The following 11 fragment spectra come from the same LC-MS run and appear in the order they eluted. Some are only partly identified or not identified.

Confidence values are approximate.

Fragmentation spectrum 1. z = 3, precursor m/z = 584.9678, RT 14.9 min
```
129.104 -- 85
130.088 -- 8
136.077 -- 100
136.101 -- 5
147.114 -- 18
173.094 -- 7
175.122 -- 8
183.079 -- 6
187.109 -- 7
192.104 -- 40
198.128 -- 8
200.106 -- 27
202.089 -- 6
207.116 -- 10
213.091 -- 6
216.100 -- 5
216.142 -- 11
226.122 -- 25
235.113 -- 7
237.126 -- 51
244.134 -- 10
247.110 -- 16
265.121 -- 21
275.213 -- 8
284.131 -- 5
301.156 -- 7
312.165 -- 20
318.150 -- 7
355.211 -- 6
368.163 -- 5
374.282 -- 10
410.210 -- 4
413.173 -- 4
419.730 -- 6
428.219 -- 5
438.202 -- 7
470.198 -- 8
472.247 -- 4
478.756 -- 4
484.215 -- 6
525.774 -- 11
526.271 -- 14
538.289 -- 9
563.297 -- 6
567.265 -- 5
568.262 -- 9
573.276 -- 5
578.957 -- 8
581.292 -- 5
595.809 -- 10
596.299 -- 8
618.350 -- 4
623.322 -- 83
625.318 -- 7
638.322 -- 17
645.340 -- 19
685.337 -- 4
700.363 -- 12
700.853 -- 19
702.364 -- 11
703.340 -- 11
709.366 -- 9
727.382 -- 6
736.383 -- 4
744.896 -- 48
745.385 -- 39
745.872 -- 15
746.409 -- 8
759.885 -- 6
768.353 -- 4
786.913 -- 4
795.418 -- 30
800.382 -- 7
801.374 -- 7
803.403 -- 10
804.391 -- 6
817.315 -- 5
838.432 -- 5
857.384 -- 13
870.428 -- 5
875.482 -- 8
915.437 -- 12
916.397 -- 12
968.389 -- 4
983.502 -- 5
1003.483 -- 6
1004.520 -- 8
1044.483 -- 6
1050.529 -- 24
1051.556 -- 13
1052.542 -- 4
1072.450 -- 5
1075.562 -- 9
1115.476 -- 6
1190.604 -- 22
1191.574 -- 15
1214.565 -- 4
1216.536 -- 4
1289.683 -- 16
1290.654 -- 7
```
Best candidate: FSDKPQPDSKPTYSR
Certainty: secure
Lower-ranked matches: -
Molecular formula: C77H117N21O26
Fragment ions: 175.122: y1+ | 526.271: y4+ | 623.322: y5+ | 312.165: y5++ | 838.432: y7+ | 419.730: y7++ | 1050.529: y9+ | 525.774: y9++ | 638.322: y11++ | 702.364: y12++ | 759.885: y13++ | 803.403: y14++ | 235.113: b2+ | 703.340: b6+ | 800.382: b7+ | 915.437: b8+ | 581.292: y10-NH3++ | 685.337: b6-H2O+ | 207.116: a2+ | 578.957: parent-H2O+++ | 428.219: internal SDKP | 438.202: internal PQPD | 136.077: Y immonium

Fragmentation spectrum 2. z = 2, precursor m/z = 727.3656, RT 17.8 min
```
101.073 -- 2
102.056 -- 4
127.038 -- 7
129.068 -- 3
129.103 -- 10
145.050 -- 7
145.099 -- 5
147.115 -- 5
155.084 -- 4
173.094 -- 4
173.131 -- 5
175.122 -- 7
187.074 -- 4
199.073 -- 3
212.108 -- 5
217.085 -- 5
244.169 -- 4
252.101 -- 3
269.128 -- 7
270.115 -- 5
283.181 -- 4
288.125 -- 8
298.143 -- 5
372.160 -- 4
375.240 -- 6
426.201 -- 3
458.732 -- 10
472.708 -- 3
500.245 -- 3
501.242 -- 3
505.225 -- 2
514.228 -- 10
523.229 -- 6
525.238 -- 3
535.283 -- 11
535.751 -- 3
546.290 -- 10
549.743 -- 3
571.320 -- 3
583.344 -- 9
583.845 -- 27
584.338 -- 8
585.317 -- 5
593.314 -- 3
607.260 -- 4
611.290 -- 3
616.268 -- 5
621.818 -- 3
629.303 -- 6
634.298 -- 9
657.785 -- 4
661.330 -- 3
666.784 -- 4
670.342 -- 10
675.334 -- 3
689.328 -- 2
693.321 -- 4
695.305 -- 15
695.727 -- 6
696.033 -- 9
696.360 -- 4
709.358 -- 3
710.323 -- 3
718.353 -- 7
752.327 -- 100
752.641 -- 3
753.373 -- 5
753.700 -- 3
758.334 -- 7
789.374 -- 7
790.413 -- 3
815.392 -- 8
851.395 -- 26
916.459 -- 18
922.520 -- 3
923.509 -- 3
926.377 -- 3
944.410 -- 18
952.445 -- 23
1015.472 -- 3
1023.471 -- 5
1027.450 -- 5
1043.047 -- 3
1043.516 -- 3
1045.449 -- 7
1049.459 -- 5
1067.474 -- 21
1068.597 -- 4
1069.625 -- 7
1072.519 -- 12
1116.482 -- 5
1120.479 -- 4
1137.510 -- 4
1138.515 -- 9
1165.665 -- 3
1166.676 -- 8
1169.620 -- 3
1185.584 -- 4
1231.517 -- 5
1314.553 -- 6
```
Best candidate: NPGLGAESHTDSLR
Certainty: probable
Lower-ranked matches: -
Molecular formula: C59H96N20O23
Fragment ions: 175.122: y1+ | 375.240: y3+ | 1015.472: y9+ | 1072.519: y10+ | 1185.584: y11+ | 593.314: y11++ | 621.818: y12++ | 670.342: y13++ | 212.108: b2+ | 269.128: b3+ | 661.330: y13-H2O++ | 252.101: b3-NH3+ | 718.353: parent-H2O++ | 102.056: E immonium

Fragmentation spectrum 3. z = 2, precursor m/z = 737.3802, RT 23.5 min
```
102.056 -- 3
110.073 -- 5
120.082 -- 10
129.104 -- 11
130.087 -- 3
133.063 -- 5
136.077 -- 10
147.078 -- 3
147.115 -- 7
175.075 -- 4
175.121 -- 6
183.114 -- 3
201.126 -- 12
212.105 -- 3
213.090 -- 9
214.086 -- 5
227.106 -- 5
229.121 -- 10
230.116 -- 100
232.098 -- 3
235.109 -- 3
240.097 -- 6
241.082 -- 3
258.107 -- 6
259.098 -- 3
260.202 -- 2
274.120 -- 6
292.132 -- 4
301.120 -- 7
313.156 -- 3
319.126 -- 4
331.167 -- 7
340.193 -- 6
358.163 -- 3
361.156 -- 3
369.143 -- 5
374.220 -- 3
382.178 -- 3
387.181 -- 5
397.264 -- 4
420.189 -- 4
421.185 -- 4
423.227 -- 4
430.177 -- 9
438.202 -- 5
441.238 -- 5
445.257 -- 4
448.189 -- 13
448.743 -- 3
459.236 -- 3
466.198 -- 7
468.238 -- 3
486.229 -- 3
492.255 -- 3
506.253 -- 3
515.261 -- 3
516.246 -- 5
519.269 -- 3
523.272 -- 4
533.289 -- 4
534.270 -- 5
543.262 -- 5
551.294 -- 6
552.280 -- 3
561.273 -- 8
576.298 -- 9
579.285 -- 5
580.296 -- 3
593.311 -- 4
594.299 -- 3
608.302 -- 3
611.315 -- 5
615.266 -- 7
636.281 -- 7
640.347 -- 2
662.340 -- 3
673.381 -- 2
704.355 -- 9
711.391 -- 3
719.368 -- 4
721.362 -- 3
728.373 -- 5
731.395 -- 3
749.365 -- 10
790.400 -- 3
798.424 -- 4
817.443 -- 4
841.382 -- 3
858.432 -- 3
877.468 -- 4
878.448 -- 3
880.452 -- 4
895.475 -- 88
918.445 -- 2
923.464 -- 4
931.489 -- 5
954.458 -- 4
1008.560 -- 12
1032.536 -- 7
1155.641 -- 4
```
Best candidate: SSGSFLPSANEHLK
Certainty: secure
Lower-ranked matches: -
Molecular formula: C64H100N18O22
Fragment ions: 147.115: y1+ | 260.202: y2+ | 397.264: y3+ | 640.347: y5+ | 711.391: y6+ | 798.424: y7+ | 895.475: y8+ | 1008.560: y9+ | 1155.641: y10+ | 175.075: b2+ | 232.098: b3+ | 319.126: b4+ | 466.198: b5+ | 579.285: b6+ | 129.104: y1-H2O+ | 130.087: y1-NH3+ | 877.468: y8-H2O+ | 878.448: y8-NH3+ | 214.086: b3-H2O+ | 301.120: b4-H2O+ | 448.189: b5-H2O+ | 561.273: b6-H2O+ | 147.078: a2+ | 438.202: a5+ | 728.373: parent-H2O++ | 274.120: internal GSF-H2O | 292.132: internal GSF | 636.281: internal PSANEH | 102.056: E immonium | 110.073: H immonium | 120.082: F immonium

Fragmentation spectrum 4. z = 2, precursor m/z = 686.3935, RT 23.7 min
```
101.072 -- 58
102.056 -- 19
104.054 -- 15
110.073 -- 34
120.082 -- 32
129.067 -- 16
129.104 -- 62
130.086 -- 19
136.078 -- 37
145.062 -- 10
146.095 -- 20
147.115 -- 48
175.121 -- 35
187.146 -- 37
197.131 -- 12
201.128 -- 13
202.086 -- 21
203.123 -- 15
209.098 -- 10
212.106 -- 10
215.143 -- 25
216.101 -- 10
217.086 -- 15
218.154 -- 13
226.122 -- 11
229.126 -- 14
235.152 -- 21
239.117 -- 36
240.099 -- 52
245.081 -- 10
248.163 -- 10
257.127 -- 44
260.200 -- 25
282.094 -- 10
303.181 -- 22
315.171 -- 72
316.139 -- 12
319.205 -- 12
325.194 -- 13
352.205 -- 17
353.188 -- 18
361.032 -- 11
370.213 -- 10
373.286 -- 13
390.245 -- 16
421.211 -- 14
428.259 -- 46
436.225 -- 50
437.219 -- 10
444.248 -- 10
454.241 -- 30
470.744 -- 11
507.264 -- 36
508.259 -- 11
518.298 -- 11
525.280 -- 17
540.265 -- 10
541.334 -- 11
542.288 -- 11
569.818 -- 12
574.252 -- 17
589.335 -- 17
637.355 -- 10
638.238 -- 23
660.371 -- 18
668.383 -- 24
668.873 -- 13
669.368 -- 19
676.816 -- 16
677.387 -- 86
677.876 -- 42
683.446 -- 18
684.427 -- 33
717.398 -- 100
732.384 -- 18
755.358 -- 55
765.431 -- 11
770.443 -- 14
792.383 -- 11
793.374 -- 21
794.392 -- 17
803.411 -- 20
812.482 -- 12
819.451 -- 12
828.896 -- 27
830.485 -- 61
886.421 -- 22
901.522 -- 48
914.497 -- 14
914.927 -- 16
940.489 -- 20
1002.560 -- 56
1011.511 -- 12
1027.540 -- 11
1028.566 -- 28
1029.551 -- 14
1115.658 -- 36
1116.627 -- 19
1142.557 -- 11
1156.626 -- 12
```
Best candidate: QQLTALGAAQATAK
Certainty: secure
Lower-ranked matches: -
Molecular formula: C58H102N18O20
Fragment ions: 147.115: y1+ | 218.154: y2+ | 319.205: y3+ | 390.245: y4+ | 518.298: y5+ | 589.335: y6+ | 660.371: y7+ | 717.398: y8+ | 830.485: y9+ | 901.522: y10+ | 1002.560: y11+ | 1115.658: y12+ | 257.127: b2+ | 370.213: b3+ | 129.104: y1-H2O+ | 130.086: y1-NH3+ | 201.128: y2-NH3+ | 812.482: y9-H2O+ | 239.117: b2-H2O+ | 240.099: b2-NH3+ | 352.205: b3-H2O+ | 353.188: b3-NH3+ | 454.241: b4-NH3+ | 525.280: b5-NH3+ | 765.431: b8-H2O+ | 101.072: a1+ | 677.387: parent-H2O++ | 677.876: parent-NH3++

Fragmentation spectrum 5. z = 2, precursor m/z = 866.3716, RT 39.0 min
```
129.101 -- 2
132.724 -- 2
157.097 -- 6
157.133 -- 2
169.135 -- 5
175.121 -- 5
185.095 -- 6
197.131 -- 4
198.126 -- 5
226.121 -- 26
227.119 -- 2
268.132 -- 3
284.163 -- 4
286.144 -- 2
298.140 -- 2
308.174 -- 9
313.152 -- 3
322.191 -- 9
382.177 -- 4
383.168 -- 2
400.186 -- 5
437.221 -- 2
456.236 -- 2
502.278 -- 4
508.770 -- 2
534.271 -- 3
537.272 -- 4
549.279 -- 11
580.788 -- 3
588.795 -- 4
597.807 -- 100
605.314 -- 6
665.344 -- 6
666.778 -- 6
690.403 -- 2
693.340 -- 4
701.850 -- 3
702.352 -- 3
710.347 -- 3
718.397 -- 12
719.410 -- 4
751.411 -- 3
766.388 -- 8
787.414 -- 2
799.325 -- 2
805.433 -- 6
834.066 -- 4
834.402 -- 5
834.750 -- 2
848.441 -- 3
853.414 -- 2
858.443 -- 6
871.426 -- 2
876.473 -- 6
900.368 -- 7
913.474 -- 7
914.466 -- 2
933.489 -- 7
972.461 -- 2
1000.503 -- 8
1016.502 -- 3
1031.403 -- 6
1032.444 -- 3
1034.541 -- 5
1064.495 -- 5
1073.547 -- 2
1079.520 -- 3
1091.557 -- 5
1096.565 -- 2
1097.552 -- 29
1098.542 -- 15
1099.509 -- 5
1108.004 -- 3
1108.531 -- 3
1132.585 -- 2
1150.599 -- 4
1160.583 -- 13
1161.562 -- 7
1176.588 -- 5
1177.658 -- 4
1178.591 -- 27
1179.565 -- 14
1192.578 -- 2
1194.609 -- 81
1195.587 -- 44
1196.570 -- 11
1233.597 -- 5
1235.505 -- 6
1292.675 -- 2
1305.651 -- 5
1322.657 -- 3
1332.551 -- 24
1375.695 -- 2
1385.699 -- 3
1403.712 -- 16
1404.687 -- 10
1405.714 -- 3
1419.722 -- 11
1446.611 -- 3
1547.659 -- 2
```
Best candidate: SPTNPGFMTC[+57.0215]SDDFR
Certainty: probable
Lower-ranked matches: -
Molecular formula: C72H106N20O26S2
Fragment ions: 175.121: y1+ | 322.191: y2+ | 437.221: y3+ | 799.325: y6+ | 900.368: y7+ | 1031.403: y8+ | 1235.505: y10+ | 1332.551: y11+ | 666.778: y11++ | 1446.611: y12+ | 1547.659: y13+ | 185.095: b2+ | 286.144: b3+ | 400.186: b4+ | 268.132: b3-H2O+ | 382.177: b4-H2O+ | 157.097: a2+

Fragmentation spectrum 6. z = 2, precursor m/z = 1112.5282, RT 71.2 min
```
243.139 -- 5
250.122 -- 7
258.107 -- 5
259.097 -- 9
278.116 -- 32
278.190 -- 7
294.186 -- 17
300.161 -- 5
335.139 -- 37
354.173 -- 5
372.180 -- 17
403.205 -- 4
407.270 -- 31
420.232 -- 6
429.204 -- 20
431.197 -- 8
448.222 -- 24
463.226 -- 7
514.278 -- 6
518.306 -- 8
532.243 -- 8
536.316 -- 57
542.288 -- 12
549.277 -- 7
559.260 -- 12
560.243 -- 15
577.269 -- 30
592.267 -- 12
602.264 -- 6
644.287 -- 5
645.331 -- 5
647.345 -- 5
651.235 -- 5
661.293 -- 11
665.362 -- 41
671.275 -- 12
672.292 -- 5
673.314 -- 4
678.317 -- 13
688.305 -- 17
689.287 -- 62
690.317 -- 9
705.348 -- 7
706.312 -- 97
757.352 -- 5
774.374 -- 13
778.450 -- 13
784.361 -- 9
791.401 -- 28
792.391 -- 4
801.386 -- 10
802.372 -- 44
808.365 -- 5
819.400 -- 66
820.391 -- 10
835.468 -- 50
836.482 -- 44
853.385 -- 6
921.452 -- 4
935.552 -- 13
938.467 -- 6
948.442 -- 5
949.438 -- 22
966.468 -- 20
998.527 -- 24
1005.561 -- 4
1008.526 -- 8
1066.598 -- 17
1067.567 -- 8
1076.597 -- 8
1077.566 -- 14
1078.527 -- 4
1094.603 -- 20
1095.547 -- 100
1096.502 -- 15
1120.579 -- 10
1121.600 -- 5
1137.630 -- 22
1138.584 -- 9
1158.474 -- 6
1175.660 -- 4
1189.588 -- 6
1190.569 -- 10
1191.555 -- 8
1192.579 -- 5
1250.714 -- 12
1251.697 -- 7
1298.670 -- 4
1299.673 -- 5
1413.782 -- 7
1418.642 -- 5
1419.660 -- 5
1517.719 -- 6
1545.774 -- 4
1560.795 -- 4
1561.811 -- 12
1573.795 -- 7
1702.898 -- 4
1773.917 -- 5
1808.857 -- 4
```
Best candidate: DDYQEC[+57.0215]YLAMVPSHAVVAR
Certainty: probable
Lower-ranked matches: -
Molecular formula: C96H146N26O31S2
Fragment ions: 836.482: y8+ | 935.552: y9+ | 1066.598: y10+ | 1137.630: y11+ | 1250.714: y12+ | 1413.782: y13+ | 651.235: b5+

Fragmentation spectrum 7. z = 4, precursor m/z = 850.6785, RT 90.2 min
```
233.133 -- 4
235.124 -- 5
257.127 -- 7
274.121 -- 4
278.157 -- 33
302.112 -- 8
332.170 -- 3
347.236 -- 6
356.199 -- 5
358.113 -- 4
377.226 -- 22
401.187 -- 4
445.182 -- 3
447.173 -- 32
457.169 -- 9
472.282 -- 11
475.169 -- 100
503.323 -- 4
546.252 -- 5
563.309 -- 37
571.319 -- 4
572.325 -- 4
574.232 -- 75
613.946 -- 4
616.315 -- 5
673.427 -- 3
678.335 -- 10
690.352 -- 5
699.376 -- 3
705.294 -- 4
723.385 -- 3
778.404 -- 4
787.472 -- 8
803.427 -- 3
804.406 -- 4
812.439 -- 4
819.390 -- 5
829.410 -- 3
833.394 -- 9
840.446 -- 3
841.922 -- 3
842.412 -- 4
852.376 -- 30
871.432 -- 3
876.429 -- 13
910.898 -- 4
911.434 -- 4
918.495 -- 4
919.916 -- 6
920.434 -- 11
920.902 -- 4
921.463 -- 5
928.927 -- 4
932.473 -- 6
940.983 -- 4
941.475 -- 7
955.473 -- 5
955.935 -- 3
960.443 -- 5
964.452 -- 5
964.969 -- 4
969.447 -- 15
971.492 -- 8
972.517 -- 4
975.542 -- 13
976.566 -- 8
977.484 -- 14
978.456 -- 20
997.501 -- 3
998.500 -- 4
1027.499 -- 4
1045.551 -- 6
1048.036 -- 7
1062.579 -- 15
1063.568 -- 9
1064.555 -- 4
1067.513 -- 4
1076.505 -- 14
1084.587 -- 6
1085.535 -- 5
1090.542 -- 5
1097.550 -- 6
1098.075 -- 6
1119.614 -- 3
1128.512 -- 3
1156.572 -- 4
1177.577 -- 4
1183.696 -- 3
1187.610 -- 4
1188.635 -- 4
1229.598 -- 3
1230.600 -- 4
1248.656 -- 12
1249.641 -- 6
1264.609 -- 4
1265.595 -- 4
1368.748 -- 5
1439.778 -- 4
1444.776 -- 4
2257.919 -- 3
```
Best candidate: HPLSC[+57.0215]HGWVLGEHGDSSVPVWSGMNVAGVSLK
Certainty: probable
Lower-ranked matches: -
Molecular formula: C150H227N43O44S2
Fragment ions: 347.236: y3+ | 503.323: y5+ | 673.427: y7+ | 787.472: y8+ | 918.495: y9+ | 975.542: y10+ | 1062.579: y11+ | 1248.656: y12+ | 1444.776: y14+ | 235.124: b2+ | 1187.610: b10+ | 928.927: b17++ | 978.456: b18++ | 1076.505: b20++ | 1045.551: y11-NH3+ | 616.315: y12-NH3++ | 678.335: b12-H2O++ | 919.916: b17-H2O++ | 969.447: b18-H2O++ | 1067.513: b20-H2O++

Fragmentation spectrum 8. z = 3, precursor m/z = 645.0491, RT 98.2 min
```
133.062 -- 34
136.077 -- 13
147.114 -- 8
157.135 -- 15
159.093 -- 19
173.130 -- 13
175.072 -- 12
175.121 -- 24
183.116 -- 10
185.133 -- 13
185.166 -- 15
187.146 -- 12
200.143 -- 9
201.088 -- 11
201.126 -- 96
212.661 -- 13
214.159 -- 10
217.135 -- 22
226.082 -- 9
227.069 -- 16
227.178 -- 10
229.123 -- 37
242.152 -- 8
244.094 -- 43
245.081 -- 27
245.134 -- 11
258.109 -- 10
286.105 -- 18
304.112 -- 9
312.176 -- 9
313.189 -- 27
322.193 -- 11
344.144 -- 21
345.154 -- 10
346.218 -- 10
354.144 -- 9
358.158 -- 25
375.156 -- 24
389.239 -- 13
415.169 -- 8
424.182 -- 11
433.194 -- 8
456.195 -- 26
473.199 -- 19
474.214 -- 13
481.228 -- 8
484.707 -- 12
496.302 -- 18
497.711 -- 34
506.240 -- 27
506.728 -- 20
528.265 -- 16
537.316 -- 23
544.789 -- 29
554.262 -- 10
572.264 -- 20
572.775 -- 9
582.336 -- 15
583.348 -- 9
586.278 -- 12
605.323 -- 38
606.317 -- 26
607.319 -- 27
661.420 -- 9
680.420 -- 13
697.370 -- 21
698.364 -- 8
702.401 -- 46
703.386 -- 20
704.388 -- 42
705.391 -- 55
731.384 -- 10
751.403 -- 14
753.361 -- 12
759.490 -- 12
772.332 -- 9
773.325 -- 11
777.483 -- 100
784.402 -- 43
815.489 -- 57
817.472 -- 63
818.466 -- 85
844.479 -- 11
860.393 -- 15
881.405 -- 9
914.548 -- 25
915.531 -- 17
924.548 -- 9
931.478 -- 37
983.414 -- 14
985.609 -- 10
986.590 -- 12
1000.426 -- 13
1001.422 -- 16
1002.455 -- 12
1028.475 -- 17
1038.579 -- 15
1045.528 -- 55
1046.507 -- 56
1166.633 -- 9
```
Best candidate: LAQLLVEQNFPAIAIHR
Certainty: probable
Lower-ranked matches: -
Molecular formula: C89H145N25O23
Fragment ions: 175.121: y1+ | 312.176: y2+ | 496.302: y4+ | 680.420: y6+ | 777.483: y7+ | 389.239: y7++ | 924.548: y8+ | 1038.579: y9+ | 1166.633: y10+ | 313.189: b3+ | 157.135: a2+

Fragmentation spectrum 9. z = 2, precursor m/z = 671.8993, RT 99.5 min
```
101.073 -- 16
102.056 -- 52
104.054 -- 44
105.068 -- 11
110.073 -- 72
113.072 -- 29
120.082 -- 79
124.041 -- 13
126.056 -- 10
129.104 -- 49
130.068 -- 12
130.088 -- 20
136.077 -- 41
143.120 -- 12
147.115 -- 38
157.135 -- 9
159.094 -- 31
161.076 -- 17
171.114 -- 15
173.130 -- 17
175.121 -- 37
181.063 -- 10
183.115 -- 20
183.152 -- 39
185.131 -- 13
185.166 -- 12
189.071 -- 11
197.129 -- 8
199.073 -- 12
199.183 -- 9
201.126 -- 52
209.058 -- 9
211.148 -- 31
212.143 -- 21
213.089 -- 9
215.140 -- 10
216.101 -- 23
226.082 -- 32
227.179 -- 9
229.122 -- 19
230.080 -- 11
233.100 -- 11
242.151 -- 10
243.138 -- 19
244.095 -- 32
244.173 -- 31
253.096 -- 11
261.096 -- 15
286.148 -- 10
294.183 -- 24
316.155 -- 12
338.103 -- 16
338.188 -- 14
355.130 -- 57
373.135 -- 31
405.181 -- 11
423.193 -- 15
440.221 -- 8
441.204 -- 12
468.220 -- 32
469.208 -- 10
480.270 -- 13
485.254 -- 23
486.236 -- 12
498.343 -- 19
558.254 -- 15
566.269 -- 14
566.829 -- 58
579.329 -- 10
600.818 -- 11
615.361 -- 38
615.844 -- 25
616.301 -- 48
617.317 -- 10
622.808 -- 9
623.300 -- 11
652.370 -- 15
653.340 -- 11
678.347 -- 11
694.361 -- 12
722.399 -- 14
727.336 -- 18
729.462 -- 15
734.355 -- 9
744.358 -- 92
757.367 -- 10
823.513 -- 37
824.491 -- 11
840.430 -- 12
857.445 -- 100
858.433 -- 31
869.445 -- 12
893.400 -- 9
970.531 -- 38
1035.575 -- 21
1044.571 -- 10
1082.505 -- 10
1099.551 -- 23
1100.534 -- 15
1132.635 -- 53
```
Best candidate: LPPPDPLDLPLR
Certainty: favoured
Lower-ranked matches: -
Fragment ions: 175.121: y1+ | 498.343: y4+ | 823.513: y7+ | 1035.575: y9+ | 1132.635: y10+ | 566.829: y10++ | 615.361: y11++ | 211.148: b2+ | 617.317: b6+ | 183.152: a2+

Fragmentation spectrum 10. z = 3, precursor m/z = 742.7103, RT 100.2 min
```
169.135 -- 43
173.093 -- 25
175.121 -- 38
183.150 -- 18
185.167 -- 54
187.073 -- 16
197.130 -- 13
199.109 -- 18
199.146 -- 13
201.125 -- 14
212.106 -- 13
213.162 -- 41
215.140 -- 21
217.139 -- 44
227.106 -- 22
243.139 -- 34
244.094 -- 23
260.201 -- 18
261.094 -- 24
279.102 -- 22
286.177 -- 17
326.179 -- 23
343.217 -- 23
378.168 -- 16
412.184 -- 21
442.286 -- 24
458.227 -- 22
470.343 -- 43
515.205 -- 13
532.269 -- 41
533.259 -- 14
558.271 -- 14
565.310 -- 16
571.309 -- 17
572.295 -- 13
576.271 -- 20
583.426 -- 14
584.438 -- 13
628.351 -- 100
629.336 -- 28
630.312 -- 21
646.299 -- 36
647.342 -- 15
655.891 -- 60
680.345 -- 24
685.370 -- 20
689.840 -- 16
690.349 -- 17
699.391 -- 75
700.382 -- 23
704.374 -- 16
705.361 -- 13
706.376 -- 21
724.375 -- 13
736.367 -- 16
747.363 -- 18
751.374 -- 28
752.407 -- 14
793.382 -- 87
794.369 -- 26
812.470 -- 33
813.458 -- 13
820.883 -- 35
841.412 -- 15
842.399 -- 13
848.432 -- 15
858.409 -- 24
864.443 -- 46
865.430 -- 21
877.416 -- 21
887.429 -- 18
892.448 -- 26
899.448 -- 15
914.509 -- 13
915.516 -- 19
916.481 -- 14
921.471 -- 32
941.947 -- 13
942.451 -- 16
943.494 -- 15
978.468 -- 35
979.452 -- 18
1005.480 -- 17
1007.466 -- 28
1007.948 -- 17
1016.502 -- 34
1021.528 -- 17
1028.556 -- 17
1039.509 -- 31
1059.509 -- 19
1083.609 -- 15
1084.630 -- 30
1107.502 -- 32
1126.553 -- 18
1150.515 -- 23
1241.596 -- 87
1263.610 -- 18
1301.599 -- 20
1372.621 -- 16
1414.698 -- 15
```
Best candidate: VIMELFDN[+0.9840]DQVGKDEFLGR
Certainty: uncertain
Lower-ranked matches: VIMELFDNDQ[+0.9840]VGKDEFLGR [outside chance]
The site of the modification is ambiguous.
Fragment ions (best match): 175.121: y1+ | 736.367: y6+ | 864.443: y7+ | 921.471: y8+ | 1263.610: y11+ | 689.840: y12++ | 820.883: y14++ | 877.416: y15++ | 941.947: y16++ | 1007.466: y17++ | 213.162: b2+ | 848.432: b7+ | 794.369: b14-H2O++ | 185.167: a2+ | 690.349: y12++ isotope | 942.451: y16++ isotope

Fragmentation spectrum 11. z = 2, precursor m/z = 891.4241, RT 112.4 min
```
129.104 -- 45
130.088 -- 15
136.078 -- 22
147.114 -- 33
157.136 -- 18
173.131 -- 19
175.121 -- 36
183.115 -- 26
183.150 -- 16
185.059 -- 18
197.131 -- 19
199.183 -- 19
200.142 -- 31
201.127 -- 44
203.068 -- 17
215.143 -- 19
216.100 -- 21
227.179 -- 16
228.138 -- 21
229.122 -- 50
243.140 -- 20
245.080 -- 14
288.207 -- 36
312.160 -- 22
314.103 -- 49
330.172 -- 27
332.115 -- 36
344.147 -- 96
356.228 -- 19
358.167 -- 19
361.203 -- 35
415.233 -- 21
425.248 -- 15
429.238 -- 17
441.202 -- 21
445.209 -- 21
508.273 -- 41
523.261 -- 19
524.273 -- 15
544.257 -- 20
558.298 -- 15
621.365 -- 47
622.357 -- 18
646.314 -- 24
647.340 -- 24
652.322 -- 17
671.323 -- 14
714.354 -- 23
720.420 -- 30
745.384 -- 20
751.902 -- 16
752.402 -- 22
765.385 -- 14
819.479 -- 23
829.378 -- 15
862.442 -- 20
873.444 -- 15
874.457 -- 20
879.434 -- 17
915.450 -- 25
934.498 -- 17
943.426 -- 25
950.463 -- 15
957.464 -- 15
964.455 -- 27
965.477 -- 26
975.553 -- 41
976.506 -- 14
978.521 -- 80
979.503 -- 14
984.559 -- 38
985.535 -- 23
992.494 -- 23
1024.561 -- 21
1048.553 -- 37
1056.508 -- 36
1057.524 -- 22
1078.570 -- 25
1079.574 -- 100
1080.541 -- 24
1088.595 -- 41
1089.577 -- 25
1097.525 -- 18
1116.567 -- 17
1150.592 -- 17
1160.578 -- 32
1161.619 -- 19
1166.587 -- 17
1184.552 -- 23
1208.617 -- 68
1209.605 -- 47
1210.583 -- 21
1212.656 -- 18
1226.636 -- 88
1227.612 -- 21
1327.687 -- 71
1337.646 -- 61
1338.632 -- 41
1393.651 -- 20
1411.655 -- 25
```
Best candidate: DSELEC[+57.0215]NDVVLFWR
Certainty: probable
Lower-ranked matches: -
Molecular formula: C78H116N20O26S
Fragment ions: 175.121: y1+ | 361.203: y2+ | 508.273: y3+ | 621.365: y4+ | 720.420: y5+ | 819.479: y6+ | 934.498: y7+ | 1048.553: y8+ | 1208.617: y9+ | 1337.646: y10+ | 203.068: b2+ | 332.115: b3+ | 185.059: b2-H2O+ | 314.103: b3-H2O+

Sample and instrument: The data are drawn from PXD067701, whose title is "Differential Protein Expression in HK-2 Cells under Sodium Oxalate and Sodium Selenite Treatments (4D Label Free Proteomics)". The analysed material came from Homo sapiens. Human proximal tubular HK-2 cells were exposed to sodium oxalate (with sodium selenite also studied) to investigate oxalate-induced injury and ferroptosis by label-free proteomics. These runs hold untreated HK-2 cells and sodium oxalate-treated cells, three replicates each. Proteolytic enzyme: trypsin. Precursors were fragmented using HCD; instrument: Q Exactive.